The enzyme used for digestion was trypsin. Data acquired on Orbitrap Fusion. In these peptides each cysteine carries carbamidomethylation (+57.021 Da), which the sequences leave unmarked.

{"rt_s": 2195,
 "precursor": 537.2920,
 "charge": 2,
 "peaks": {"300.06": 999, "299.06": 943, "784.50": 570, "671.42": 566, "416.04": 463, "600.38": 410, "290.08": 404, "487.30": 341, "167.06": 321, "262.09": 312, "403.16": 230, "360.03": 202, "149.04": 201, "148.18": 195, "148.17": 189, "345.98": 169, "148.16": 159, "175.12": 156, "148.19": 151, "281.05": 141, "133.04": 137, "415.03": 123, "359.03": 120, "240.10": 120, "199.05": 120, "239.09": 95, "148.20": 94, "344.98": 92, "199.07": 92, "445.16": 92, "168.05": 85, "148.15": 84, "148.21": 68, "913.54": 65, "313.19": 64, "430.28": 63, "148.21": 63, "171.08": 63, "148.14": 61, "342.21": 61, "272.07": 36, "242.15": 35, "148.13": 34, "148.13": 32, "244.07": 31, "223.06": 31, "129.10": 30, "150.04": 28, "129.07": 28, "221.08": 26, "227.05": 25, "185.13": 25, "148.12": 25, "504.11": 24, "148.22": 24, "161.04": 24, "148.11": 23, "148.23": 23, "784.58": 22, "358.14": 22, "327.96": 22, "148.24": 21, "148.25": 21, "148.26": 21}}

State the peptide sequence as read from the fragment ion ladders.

A precursor at m/z 537.2920 with charge 2+ means a neutral mass of 1072.569 Da.

Stepping through the y ions from the C-terminus, beginning from water plus a proton (19.018):
y1 175.12: +156.10 = R
y(n) 430.28: +255.16 = possibly R + V
y(n) 487.30: +57.02 = G
y(n) 600.38: +113.08 = L/I
y(n) 671.42: +71.04 = A
y(n) 784.50: +113.08 = L/I
y(n) 913.54: +129.04 = E
Whole peptide (MH+) minus the last y ion: 160.04 = C(+57.02)

b-ion ladder, read starting at the N-terminus, from a single proton (1.007):
b2 290.08: +289.07 = possibly C(+57.02) + E
b3 403.16: +113.08 = L/I

These singly charged ions give only part of the sequence: CELALG[255.16 Da]R. L is written for L/I.

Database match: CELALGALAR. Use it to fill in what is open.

255.16: ALA, 255.158 by calculation
Total: 1072.570 Da calculated, 1072.569 Da from the precursor.

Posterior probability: 99%
What each peak is:
175.12	y(1) +R
430.28	y(4) +ALA
487.30	y(5) +G
600.38	y(6) +L
671.42	y(7) +A
784.50	y(8) +L
913.54	y(9) +E
290.08	b(2) +CE
403.16	b(3) +L
342.21	y(3)-NH3
272.07	b(2)-H2O
133.04	a(1)
262.09	a(2)
242.15	int(ALG)
313.19	int(ALGA)